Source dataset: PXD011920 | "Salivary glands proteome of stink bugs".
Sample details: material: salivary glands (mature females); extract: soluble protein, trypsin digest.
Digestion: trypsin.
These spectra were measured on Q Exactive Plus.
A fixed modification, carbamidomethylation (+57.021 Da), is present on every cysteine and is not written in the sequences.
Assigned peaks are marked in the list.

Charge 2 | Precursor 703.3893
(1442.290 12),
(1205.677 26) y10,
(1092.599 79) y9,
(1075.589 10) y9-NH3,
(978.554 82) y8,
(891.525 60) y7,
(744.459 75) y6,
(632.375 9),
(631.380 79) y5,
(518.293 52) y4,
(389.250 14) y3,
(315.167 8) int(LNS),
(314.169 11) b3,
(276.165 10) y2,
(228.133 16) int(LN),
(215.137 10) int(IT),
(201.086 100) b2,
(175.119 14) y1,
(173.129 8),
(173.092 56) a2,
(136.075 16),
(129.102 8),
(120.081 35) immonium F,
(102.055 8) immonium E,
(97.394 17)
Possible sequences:
1. AELNSFLIEITR (0.99)
Modified residues: none; Theoretical neutral mass: 1404.7613 Da; Error: +2.0 ppm; Bonds covered: 10 of 11; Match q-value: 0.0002; Precursor neutral mass: 1404.764 Da